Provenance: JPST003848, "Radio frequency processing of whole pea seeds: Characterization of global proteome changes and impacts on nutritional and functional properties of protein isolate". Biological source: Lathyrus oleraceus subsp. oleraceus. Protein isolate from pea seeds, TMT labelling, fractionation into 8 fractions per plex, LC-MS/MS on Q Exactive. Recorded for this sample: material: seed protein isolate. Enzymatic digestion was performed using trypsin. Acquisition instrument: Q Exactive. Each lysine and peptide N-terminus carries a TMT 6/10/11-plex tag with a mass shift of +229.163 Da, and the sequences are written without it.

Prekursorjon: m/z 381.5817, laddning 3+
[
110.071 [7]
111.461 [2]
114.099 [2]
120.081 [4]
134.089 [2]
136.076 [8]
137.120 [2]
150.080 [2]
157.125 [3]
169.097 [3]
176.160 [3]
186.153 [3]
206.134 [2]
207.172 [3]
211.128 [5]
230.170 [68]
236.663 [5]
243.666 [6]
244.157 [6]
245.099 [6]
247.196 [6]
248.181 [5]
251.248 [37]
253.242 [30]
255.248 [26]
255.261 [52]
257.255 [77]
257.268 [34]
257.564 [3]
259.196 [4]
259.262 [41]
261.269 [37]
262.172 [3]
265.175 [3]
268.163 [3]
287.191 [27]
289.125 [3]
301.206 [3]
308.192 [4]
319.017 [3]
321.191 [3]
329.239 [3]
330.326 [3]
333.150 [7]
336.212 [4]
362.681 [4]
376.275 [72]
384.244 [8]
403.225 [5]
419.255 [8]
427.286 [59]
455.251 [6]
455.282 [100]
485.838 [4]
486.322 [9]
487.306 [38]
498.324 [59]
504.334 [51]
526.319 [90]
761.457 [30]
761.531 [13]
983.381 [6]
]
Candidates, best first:
1. GPAAIQK: almost certain
Elemental formula: C46[13C]8H93N11[15N]2O13
Monoisotopic mass: 1141.7225 Da
Explained intensity: 53%
Cleavages seen: 6 of 6
Protein: Keratin, type I cytoskeletal 9 (KRT9, P35527)
Residues: 193-199
Residues the ladder does not order: none
Peak assignments: 376.275 = y1 +K, 504.334 = y2 +Q, 287.191 = b1 +G, 384.244 = b2 +P, 455.282 = b3 +A, 526.319 = b4 +A, 486.322 = y2-H2O, 487.306 = y2-NH3, 244.157 = y2-NH3^2+, 259.196 = a1, 427.286 = a3, 498.324 = a4, 169.097 = int(PA), 230.170 = cleaved tag